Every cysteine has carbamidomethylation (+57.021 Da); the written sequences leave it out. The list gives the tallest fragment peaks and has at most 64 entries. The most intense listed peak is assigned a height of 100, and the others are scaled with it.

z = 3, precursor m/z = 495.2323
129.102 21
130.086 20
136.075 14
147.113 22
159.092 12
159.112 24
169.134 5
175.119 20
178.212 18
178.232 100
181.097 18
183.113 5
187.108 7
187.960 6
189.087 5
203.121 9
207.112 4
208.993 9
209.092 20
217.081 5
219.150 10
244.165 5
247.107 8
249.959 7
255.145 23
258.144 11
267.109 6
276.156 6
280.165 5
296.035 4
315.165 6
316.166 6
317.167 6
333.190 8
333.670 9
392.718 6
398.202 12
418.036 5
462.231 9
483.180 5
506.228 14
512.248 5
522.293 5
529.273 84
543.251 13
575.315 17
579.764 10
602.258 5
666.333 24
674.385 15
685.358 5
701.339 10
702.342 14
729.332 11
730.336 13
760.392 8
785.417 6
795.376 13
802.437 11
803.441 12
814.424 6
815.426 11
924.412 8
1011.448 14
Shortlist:
1) EPVFSEEHPQER | confident, 99%
Elemental formula: C64H94N18O23
Monoisotopic mass: 1482.6739 Da
Observed mass: 1482.675 Da
Assigned peaks:
y1: 175.12
y4: 529.27
y5: 666.33
y5++: 333.67
y6: 795.38
y7: 924.41
y8: 1011.45
y8++: 506.23
y9++: 579.76
y4-NH3: 512.25
b2-H2O: 209.09
internal SEEH: 483.18

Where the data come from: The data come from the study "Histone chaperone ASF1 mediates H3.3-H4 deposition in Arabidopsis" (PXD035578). Sampled organism(s): Arabidopsis thaliana. The peptides come from proteins digested with trypsin. Fragmentation was carried out by HCD.